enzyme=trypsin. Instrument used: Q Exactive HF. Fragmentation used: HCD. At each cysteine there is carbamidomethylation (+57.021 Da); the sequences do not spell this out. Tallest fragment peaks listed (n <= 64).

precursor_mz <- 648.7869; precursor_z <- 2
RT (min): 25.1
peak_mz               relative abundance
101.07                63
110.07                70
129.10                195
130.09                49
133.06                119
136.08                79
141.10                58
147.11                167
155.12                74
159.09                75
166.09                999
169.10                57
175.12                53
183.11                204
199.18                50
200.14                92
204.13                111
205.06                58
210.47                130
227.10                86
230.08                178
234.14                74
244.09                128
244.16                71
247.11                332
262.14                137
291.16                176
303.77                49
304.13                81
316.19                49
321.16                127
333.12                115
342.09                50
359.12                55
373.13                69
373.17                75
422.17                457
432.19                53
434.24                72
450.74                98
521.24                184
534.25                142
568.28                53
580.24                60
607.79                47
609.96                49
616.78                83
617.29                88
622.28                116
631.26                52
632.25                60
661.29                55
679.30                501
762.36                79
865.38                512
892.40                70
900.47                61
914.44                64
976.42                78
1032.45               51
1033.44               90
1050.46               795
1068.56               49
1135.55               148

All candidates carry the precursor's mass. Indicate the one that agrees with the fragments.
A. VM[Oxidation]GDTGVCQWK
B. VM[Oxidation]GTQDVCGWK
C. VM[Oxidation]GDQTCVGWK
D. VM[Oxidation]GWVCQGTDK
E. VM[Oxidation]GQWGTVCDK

VM[Oxidation]GQWGTVCDK, option E. b and y ions matched in the spectrum: 4 for A, 5 for B, 4 for C, 5 for D and 11 for E.

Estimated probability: 99%
Fragment matches: 101.07: immonium Q, 129.10: y1-18, 130.09: y1-17, 147.11: y1, 159.09: immonium W, 183.11: b2-64, 205.06: internal M[Oxidation]G, 247.11: b2, 262.14: y2, 304.13: b3, 333.12: internal M[Oxidation]GQ, 422.17: y3, 432.19: b4, 521.24: y4, 616.78: precursor-64^2, 617.29: precursor-64^2 13C, 622.28: y5, 661.29: y6-18, 679.30: y6, 865.38: y7, 976.42: y8-17, 1032.45: y9-18, 1033.44: y9-17, 1050.46: y9